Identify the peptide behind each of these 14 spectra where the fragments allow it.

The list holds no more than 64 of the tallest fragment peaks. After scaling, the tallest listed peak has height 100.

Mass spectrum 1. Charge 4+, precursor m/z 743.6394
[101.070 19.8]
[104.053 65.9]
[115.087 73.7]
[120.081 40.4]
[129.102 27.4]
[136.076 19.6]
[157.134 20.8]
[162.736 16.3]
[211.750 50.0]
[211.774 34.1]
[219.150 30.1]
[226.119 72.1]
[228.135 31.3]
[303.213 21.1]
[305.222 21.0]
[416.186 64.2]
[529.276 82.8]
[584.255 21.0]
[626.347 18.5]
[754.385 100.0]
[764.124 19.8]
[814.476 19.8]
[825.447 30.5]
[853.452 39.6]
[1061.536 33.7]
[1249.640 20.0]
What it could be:
  GRSDIPQVMN[Deamidated]GLGVAIISTPQGLM[Oxidation]TDRK, very likely, 90%
Elemental formula: C125H215N37O42S2; Explained intensity: 58%; Source protein: Small ribosomal subunit protein uS8 (rpsH, Q0K633); Protein's organism: Cupriavidus necator; Order not shown by the fragments: G1-D4, P6-Q7, M9-I17, S18-T19, P20-D26, R27-K28
Fragment matches:
mz,ion
101.070,immonium Q
104.053,immonium M
129.102,y1-H2O
226.119,PQ internal
228.135,QV internal
303.213,y2
416.186,b4
529.276,b5
754.385,b7
853.452,b8
1061.536,y9
1249.640,y11

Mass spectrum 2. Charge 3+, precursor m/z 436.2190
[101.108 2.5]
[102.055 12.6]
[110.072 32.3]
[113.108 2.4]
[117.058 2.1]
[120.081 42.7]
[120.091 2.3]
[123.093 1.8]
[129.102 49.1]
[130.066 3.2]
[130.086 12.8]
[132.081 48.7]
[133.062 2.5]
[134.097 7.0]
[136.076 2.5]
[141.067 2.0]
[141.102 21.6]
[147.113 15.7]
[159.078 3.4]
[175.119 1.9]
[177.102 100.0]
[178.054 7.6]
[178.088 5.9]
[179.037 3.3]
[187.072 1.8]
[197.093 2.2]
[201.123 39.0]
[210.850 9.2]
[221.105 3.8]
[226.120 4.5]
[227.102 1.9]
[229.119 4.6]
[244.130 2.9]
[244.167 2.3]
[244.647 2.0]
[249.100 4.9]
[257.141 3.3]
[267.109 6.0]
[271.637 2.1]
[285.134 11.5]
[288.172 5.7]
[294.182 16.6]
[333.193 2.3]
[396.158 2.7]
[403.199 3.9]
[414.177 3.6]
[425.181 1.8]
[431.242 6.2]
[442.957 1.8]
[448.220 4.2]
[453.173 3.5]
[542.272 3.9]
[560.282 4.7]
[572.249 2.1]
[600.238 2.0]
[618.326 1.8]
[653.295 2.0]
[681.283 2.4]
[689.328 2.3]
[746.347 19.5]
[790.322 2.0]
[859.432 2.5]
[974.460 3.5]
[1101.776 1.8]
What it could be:
  [Carbamidomethyl]-FKDLGEEHFK, toss-up, 55%
  FK[Carbamidomethyl]DLGEEHFK, long shot, 20%
Too few site-determining ions to place the modification firmly.
Fragment matches for the leading candidate:
mz,ion
101.108,immonium K
102.055,immonium E
110.072,immonium H
120.081,immonium F
129.102,y1-H2O
130.086,y1-NH3
147.113,y1
159.078,GE-CO internal
177.102,a1
187.072,GE internal
201.123,DL-CO internal
229.119,DL internal
244.130,KD internal
249.100,EH-H2O internal
257.141,HF-CO internal
267.109,EH internal
271.637,y4-H2O++
285.134,HF internal
294.182,y2
333.193,b2
414.177,EHF internal
431.242,y3
448.220,b3
453.173,GEEH internal
542.272,y4-H2O
560.282,y4
618.326,b5
689.328,y5
746.347,y6
859.432,y7
974.460,y8

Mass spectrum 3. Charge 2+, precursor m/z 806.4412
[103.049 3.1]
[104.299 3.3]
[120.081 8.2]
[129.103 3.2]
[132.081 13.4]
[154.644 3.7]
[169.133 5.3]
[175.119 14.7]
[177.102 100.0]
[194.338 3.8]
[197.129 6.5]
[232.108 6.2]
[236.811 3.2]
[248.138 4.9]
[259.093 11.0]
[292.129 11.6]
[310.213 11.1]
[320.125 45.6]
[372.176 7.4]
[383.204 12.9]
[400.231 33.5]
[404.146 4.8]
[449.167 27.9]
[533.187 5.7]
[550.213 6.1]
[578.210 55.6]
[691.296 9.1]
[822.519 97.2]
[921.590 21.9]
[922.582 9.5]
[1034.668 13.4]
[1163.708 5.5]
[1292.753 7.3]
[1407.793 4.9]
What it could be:
  [Carbamidomethyl]-FDEEIVPVLIPQR, very likely, 90%
Elemental formula: C74H118N18O22; Explained intensity: 89%; Source protein: Acetyl-CoA acetyltransferase (phaA, P14611); Protein's organism: Cupriavidus necator; Order not shown by the fragments: P7-I10, P11-Q12
Fragment matches:
mz,ion
120.081,immonium F
169.133,VP-CO internal
175.119,y1
177.102,a1
197.129,VP internal
259.093,EE internal
292.129,a2
310.213,IVP internal
320.125,b2
372.176,EEI internal
383.204,y3-NH3
400.231,y3
449.167,b3
550.213,a4
578.210,b4
691.296,b5
822.519,y7
921.590,y8
1034.668,y9
1163.708,y10
1292.753,y11
1407.793,y12

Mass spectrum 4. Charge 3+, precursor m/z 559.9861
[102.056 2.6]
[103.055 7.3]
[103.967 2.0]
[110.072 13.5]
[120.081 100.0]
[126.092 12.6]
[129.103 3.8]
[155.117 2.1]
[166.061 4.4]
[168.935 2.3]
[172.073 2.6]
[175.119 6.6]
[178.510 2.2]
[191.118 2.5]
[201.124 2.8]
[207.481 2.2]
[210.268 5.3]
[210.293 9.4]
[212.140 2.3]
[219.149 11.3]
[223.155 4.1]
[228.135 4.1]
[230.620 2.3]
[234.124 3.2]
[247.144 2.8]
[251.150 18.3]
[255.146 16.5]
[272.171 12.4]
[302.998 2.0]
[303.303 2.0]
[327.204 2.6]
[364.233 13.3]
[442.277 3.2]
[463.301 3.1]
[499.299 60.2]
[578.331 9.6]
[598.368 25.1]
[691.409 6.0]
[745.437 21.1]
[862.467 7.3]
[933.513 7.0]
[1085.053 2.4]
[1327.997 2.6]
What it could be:
  LHLVDLNGAFVGK[Acetyl]PR, very likely, 90%
Elemental formula: C77H124N22O20; Explained intensity: 85%; Source protein: 1-(5-phosphoribosyl)-5-[(5-phosphoribosylamino)methylideneamino] imidazole-4-carboxamide isomerase (hisA, Q0K692); Protein's organism: Cupriavidus necator; Order not shown by the fragments: L1-H2, N7-G8
Fragment matches:
mz,ion
110.072,immonium H
120.081,immonium F
126.092,immonium K(ac)-NH3
172.073,NG internal
175.119,y1
219.149,FV-CO internal
223.155,a2
228.135,LN internal
247.144,FV internal
251.150,b2
255.146,y2-NH3
272.171,y2
327.204,VGK[Acetyl] internal
364.233,b3
442.277,y3
463.301,b4
499.299,y4
578.331,b5
598.368,y5
691.409,b6
745.437,y6
862.467,b8
933.513,b9

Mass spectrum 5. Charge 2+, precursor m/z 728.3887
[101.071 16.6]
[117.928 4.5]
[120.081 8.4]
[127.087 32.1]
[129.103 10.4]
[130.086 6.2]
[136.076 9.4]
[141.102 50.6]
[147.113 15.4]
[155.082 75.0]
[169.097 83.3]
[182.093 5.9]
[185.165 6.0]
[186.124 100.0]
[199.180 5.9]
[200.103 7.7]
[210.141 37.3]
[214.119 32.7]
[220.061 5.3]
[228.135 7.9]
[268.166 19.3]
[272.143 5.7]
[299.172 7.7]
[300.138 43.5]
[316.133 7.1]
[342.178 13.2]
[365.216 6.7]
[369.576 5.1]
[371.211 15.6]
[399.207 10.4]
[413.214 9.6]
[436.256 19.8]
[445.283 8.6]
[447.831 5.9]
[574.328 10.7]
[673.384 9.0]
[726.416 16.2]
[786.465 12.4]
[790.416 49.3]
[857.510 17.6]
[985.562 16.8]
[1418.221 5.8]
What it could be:
  [Delta:H(2)C(2)]-AGLPAMVPAM[Oxidation]TINK, toss-up, 40%
Fragment matches:
mz,ion
127.087,a2
129.103,y1-H2O
130.086,y1-NH3
147.113,y1
155.082,b2
268.166,b3
300.138,PAM internal
316.133,PAM[Oxidation] internal
365.216,b4
399.207,PAMV internal
436.256,b5
726.416,y7-CH4SO
790.416,y7

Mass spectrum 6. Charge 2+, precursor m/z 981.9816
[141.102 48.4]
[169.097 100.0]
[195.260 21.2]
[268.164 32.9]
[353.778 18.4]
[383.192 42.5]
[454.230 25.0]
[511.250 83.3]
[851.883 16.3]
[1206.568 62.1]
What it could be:
  [Delta:H(2)C(2)]-AAVDAGFVPNDYQVGQTGK, toss-up, 40%
Fragment matches:
mz,ion
141.102,a2
169.097,b2
268.164,b3
383.192,b4
454.230,b5
511.250,b6
1206.568,y11

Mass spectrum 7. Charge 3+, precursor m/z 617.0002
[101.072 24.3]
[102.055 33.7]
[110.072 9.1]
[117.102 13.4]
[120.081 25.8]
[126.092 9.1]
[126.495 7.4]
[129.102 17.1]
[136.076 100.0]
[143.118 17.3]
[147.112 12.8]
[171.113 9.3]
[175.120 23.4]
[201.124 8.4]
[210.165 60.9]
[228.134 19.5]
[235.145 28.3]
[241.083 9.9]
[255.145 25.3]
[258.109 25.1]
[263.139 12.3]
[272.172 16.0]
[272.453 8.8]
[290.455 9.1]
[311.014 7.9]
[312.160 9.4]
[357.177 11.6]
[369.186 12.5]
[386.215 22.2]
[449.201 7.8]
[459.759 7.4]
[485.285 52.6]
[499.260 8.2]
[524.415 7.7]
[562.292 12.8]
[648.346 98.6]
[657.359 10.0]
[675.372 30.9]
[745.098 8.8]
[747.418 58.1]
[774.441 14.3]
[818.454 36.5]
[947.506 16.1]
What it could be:
  [Acetyl]-KYDLIVQEAVYVNPR, very likely, 85%
Elemental formula: C85H133N21O25; Explained intensity: 75%; Source protein: Hypothetical outer membrane protein (H16_A2046, Q0KA25); Protein's organism: Cupriavidus necator; Order not shown by the fragments: Y2-D3
Fragment matches:
mz,ion
101.072,immonium Q
102.055,immonium E
136.076,immonium Y
143.118,a1
171.113,b1
175.120,y1
228.134,VQ internal
235.145,VY-CO internal
255.145,y2-NH3
258.109,QE internal
263.139,VY internal
272.172,y2
357.177,VQE internal
369.186,y3-NH3
386.215,y3
449.201,b3
485.285,y4
562.292,b4
648.346,y5
657.359,b5-H2O
675.372,b5
747.418,y6
774.441,b6
818.454,y7
947.506,y8

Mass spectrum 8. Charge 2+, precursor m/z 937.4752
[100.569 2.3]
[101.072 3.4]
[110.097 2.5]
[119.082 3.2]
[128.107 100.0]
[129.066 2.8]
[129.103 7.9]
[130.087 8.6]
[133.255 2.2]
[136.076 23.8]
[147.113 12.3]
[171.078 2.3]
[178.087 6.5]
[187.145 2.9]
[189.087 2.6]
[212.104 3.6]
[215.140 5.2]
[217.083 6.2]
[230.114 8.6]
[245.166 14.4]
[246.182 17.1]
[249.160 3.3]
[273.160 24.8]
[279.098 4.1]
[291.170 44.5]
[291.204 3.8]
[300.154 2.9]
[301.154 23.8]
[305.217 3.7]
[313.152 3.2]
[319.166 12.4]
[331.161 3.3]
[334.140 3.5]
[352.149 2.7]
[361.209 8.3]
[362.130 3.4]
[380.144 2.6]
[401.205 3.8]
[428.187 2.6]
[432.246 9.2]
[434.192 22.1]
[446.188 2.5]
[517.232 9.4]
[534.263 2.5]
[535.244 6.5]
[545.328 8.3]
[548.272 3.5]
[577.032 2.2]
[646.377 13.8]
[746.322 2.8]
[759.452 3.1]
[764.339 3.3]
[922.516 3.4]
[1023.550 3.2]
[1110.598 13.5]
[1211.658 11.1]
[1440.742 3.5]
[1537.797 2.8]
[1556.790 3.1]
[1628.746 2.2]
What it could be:
  [Acetyl]-LYDTQTSTYITLADVK, very likely, 85%
Elemental formula: C84H132N18O30; Explained intensity: 83%; Source protein: Polyhydroxyalkanoate synthesis repressor PhaR (phaR, Q0KBP6); Protein's organism: Cupriavidus necator; Order not shown by the fragments: L1-Y2, S7-T8
Fragment matches:
mz,ion
101.072,immonium Q
128.107,a1
129.103,y1-H2O
130.087,y1-NH3
136.076,immonium Y
147.113,y1
171.078,TS-H2O internal
187.145,IT-CO internal
189.087,TS internal
212.104,TQ-H2O internal
215.140,IT internal
217.083,DT internal
230.114,TQ internal
246.182,y2
279.098,YD internal
291.170,a2
300.154,LAD internal
301.154,b2-H2O
313.152,TQT-H2O internal
319.166,b2
331.161,TQT internal
334.140,STY-H2O internal
352.149,STY internal
361.209,y3
380.144,YDT internal
401.205,TLAD internal
432.246,y4
434.192,b3
446.188,DTQT internal
517.232,b4-H2O
535.244,b4
545.328,y5
646.377,y6
746.322,b6-H2O
759.452,y7
764.339,b6
922.516,y8
1110.598,y10
1211.658,y11
1440.742,y13
1537.797,y14-H2O
1628.746,b14

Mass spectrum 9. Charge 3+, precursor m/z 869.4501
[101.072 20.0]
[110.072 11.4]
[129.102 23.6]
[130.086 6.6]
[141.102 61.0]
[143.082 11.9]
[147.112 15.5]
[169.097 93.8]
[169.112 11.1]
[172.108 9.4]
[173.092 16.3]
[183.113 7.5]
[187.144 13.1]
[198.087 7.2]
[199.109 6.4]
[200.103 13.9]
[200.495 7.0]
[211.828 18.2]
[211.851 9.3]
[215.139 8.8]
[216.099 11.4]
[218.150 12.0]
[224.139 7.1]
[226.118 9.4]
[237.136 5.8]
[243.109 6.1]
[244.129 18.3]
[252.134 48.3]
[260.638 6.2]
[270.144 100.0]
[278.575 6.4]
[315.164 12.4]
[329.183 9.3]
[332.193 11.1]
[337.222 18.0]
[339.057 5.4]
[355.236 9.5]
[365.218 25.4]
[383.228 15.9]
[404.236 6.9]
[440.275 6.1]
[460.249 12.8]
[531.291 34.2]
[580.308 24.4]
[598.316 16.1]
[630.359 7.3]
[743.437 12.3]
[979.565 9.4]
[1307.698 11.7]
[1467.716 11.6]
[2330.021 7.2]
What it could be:
  [Delta:H(2)C(2)]-AATLNTVTAAAQC[Carbamidomethyl]GGDVHVLVAGANAK, very likely, 90%
Explained intensity: 85%; Source protein: Electron transfer flavoprotein subunit alpha (fixB, Q0KDF9); Protein's organism: Cupriavidus necator; Order not shown by the fragments: A1-A2, N5-T6, V7-Q12, G14-V17, H18-V19, G23-A24
Fragment matches:
mz,ion
101.072,immonium Q
110.072,immonium H
129.102,y1-H2O
130.086,y1-NH3
141.102,a2
143.082,AA internal
147.112,y1
169.097,b2
172.108,AQ-CO internal
173.092,AT internal
187.144,TL-CO internal
198.087,NT-H2O internal
200.103,AQ internal
215.139,TL internal
216.099,NT internal
218.150,y2
226.118,TAA-H2O internal
237.136,VH internal
243.109,GAN internal
244.129,TAA internal
252.134,b3-H2O
270.144,b3
315.164,y3-NH3
329.183,TLN internal
332.193,y3
365.218,b4-H2O
383.228,b4
460.249,y5
531.291,y6
580.308,b6-H2O
598.316,b6
630.359,y7
743.437,y8
979.565,y10
1307.698,y14
1467.716,y15

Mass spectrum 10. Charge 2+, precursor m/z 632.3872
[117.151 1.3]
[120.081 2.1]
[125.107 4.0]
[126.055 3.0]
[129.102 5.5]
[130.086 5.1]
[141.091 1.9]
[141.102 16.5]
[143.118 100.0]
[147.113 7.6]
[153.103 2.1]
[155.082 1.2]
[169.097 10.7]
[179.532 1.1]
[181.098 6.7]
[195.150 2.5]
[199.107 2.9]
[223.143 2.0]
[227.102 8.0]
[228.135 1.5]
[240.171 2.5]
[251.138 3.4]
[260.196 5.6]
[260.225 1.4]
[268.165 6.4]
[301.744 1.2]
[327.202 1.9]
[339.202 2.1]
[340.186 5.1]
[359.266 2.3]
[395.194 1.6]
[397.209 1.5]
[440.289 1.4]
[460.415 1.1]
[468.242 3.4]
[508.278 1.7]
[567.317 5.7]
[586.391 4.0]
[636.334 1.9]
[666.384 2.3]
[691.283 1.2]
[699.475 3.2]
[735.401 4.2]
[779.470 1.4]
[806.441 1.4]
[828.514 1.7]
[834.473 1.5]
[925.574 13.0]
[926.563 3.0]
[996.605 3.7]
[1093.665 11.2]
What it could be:
  [Carbamidomethyl]-IPAPELGAVVIK, very likely, 90%
Elemental formula: C59H102N14O16; Explained intensity: 83%; Source protein: Acetyl-CoA acetyltransferase (phaA, P14611); Protein's organism: Cupriavidus necator; Order not shown by the fragments: none
Fragment matches:
mz,ion
129.102,y1-H2O
130.086,y1-NH3
141.102,PA-CO internal
143.118,a1
147.113,y1
169.097,PA internal
199.107,PE-CO internal
227.102,PE internal
228.135,GAV internal
240.171,a2
260.196,y2
268.165,b2
327.202,GAVV internal
339.202,b3
340.186,PEL internal
359.266,y3
395.194,PAPE internal
397.209,PELG internal
468.242,PELGA internal
508.278,PAPEL internal
567.317,PELGAV internal
586.391,y6
699.475,y7
735.401,b7
806.441,b8
828.514,y8
925.574,y9
996.605,y10
1093.665,y11

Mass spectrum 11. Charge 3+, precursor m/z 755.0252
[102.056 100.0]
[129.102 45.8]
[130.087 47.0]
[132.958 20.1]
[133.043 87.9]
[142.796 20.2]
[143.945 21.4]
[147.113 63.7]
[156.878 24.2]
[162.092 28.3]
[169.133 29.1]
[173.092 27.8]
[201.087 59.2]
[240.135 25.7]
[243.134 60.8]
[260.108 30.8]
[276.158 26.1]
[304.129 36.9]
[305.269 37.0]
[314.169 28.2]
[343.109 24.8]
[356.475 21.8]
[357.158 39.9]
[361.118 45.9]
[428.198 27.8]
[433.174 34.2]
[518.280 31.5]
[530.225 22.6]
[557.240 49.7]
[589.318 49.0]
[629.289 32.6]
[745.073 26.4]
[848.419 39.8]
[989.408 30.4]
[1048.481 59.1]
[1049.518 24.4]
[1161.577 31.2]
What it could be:
  [Acetyl]-FNEPVC[Carbamidomethyl]AELLEAC[Carbamidomethyl]VAELEK, very likely, 85%
Elemental formula: C98H155N23O34S2; Explained intensity: 70%; Source protein: 6,7-dimethyl-8-ribityllumazine synthase (ribH, Q0K7T9); Protein's organism: Cupriavidus necator; Order not shown by the fragments: F1-N2, C6-E8, E11-A12, C13-V14, E16-L17
Fragment matches:
mz,ion
102.056,immonium E
129.102,y1-H2O
130.087,y1-NH3
133.043,immonium C(cam)
147.113,y1
162.092,a1
276.158,y2
304.129,b2
314.169,AEL internal
343.109,C[Carbamidomethyl]AE-H2O internal
357.158,PVC[Carbamidomethyl] internal
361.118,C[Carbamidomethyl]AE internal
428.198,PVC[Carbamidomethyl]A internal
433.174,b3
518.280,y4
530.225,b4
557.240,PVC[Carbamidomethyl]AE internal
589.318,y5
629.289,b5
848.419,y7
989.408,b8
1048.481,y9
1161.577,y10

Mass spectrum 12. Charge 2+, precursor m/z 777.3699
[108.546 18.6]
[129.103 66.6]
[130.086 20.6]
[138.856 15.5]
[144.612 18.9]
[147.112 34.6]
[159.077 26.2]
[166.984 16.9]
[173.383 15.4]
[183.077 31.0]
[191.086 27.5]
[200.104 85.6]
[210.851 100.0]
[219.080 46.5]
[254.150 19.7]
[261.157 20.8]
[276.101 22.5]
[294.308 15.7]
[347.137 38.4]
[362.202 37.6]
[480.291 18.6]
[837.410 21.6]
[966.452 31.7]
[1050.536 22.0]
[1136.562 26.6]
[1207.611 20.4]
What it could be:
  AQM[Oxidation]AGLEAM[Dioxidation]AGLTNK, very likely, 85%
Elemental formula: C62H108N18O24S2; Explained intensity: 62%; Source protein: Phasin (phaP2, Q7WXD2); Protein's organism: Cupriavidus necator; Order not shown by the fragments: A1-Q2, G5-L6, A8-L12
Fragment matches:
mz,ion
129.103,y1-H2O
130.086,y1-NH3
147.112,y1
183.077,b2-NH3
191.086,M[Oxidation]A-CO internal
200.104,b2
219.080,M[Oxidation]A internal
261.157,y2
276.101,QM[Oxidation] internal
347.137,b3
362.202,y3
837.410,y8
966.452,y9
1136.562,y11

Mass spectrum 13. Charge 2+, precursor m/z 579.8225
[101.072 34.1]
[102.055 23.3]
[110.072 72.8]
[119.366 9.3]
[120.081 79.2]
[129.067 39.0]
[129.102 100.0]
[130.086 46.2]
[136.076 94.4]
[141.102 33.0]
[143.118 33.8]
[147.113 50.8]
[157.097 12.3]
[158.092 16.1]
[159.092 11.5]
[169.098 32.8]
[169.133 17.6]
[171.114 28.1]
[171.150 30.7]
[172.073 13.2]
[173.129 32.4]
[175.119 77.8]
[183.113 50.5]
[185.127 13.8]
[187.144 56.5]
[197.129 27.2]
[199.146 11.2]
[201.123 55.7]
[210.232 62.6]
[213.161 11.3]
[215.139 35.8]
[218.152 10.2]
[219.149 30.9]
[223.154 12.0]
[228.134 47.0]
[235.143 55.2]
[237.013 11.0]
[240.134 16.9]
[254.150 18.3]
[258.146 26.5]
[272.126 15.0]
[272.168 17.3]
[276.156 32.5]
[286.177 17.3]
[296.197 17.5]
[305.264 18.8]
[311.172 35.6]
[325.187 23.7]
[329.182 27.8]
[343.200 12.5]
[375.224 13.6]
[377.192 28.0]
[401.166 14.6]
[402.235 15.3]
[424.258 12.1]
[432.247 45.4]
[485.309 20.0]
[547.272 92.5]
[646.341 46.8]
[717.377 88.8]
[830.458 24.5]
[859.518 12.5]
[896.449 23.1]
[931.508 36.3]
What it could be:
  GAVTLAVN[Deamidated]GVEK, near certain, 99%
Elemental formula: C50H87N13O18; Explained intensity: 41%; Source protein: FAA hydrolase family protein (H16_A0361, Q0KEQ9); Protein's organism: Cupriavidus necator; Order not shown by the fragments: G1-A2
Fragment matches:
mz,ion
101.072,a2
102.055,immonium E
129.067,b2
129.102,y1-H2O
130.086,y1-NH3
147.113,y1
228.134,b3
258.146,y2-H2O
272.126,VN[Deamidated]G internal
276.156,y2
286.177,TLA internal
311.172,b4-H2O
329.182,b4
375.224,y3
401.166,N[Deamidated]GVE internal
424.258,b5-H2O
432.247,y4
547.272,y5
646.341,y6
717.377,y7
830.458,y8
931.508,y9

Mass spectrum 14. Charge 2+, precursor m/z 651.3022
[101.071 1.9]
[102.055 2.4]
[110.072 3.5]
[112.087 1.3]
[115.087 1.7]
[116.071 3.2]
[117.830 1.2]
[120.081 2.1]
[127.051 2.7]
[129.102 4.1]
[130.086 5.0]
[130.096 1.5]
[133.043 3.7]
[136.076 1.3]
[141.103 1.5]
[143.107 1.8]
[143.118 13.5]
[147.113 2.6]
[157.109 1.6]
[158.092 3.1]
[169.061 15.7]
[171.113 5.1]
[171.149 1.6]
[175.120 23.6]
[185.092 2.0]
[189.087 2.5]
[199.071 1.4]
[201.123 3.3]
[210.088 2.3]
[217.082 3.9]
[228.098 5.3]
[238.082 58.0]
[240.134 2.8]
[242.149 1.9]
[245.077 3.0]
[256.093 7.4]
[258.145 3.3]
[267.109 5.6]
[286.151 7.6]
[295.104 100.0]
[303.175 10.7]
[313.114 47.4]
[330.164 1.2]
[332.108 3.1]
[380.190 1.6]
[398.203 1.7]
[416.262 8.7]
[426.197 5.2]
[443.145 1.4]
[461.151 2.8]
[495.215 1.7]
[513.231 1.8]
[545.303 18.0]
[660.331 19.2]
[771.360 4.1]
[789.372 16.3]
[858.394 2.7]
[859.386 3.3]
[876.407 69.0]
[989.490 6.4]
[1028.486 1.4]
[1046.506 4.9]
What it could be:
  AN[Ammonia-loss]SGLSEDEIQR, likely, 75%
Fragment matches:
mz,ion
101.071,immonium Q
102.055,immonium E
112.087,immonium R-NH3
143.118,GL-CO internal
157.109,y1-H2O
158.092,y1-NH3
169.061,b2
171.113,GL internal
175.120,y1
189.087,SE-CO internal
199.071,SE-H2O internal
201.123,LS internal
217.082,SE internal
228.098,a3
238.082,b3-H2O
240.134,SGL-H2O internal
242.149,IQ internal
245.077,ED internal
256.093,b3
258.145,SGL internal
286.151,y2-NH3
295.104,b4-H2O
303.175,y2
313.114,b4
330.164,LSE internal
332.108,SED internal
398.203,a5
416.262,y3
426.197,b5
461.151,SEDE internal
495.215,b6-H2O
513.231,b6
545.303,y4
660.331,y5
771.360,y6-H2O
789.372,y6
858.394,y7-H2O
859.386,y7-NH3
876.407,y7
989.490,y8
1046.506,y9

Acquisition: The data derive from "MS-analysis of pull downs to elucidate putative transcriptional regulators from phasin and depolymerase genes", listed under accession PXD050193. Origin (species): Cupriavidus necator H16. Biotinylated promoter DNA on streptavidin magnetic beads pulled down proteins from French-press lysates. Eluates were separated by SDS-PAGE, then in-gel reduced, alkylated and trypsin-digested, and desalted on C18 StageTips. Analysis used a 50 cm C18 nanoLC column on a Q Exactive HF, DDA top10 HCD. Peptides were generated by digestion with trypsin. The peptides were measured on Q Exactive HF. Where isotope peaks gave a fragment's charge, it was converted to its singly charged m/z.